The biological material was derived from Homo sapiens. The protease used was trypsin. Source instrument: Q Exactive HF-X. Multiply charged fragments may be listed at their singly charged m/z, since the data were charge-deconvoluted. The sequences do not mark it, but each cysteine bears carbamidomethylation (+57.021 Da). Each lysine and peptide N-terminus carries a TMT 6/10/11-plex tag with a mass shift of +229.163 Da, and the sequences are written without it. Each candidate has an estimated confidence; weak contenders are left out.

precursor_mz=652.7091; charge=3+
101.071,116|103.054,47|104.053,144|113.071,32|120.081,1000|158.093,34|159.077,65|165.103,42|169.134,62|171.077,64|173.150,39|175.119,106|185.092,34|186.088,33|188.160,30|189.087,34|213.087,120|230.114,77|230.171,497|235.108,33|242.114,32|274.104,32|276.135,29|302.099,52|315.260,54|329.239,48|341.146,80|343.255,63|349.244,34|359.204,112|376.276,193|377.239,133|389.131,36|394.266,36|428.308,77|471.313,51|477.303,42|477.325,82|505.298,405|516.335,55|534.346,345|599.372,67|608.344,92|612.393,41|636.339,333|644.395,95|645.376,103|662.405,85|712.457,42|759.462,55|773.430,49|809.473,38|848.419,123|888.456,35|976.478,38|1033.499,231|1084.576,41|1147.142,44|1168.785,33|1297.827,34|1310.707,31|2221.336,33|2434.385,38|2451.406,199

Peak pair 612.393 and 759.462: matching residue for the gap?
The gap comes to 147.069. The residue that fits is phenylalanine (F), residue mass 147.068.

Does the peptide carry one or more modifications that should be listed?
Nope.

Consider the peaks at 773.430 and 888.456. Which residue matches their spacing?
The spacing of 115.026 matches aspartate (D), whose residue mass is 115.027.

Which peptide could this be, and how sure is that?
VVPSFLPVDQGGSLVGR
Match confidence: very high, 99%
Not ruled out: none in contention

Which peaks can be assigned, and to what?
imm(F) at 120.08; intact tag at 230.17; imm(Q) at 101.07; y1 at 175.12; b2 at 428.31; b5 at 759.46; y8 at 773.43; b1 at 329.24; b4 at 612.39; y11 at 1084.58; y9 at 888.46; y1-NH3 at 158.09

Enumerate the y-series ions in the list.
y1, y8, y9 and y11.